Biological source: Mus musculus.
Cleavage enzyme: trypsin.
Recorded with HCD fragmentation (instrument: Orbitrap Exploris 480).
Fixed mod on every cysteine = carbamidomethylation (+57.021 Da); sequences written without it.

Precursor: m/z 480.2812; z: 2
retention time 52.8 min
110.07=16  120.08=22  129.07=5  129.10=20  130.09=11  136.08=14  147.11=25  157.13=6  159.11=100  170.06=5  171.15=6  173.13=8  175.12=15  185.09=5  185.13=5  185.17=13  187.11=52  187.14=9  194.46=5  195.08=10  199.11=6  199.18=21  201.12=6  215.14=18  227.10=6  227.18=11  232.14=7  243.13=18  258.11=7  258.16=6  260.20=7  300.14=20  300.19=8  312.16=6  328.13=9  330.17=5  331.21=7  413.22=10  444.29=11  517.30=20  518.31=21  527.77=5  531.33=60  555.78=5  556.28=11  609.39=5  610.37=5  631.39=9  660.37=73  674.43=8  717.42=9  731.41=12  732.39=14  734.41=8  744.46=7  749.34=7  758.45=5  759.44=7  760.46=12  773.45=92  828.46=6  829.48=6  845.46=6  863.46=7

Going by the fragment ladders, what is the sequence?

Precursor m/z 480.2812 at 2+ works out to 958.548 Da neutral mass.

The y series goes from the C-terminus, and its starting value is water plus a proton (19.018):
y1 175.12: +156.10 = R
y2 232.14: +57.02 = G
y3 331.21: +99.07 = V
y4 444.29: +113.08 = L/I
y5 531.33: +87.04 = S
y6 660.37: +129.04 = E
y7 773.45: +113.08 = L/I
Gap between the last y ion and the whole peptide (MH+): 186.11 = possibly S + V (order not shown)

b ladder as read from the N-terminus, with a proton (1.007) as the base:
b2 187.11: +186.10 = possibly S + V (order not shown)
b3 300.19: +113.08 = L/I

These steps get as far as <gap 186.10>LESLVGR, leaving the gaps open. L is written for L/I.

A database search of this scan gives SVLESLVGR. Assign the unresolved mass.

The gap of 186.10 is SV, calculated 186.100.
Its calculated mass is 958.545 Da, and the precursor gives 958.548.

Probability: 99%
Peaks accounted for:
m/z 159.11: a2
m/z 173.13: int. SL-CO
m/z 175.12: y1
m/z 187.11: b2
m/z 201.12: int. SL
m/z 215.14: int. LE-CO
m/z 232.14: y2
m/z 243.13: int. LE
m/z 300.19: b3
m/z 312.16: int. LES-H2O
m/z 330.17: int. LES
m/z 331.21: y3
m/z 444.29: y4
m/z 531.33: y5
m/z 660.37: y6
m/z 773.45: y7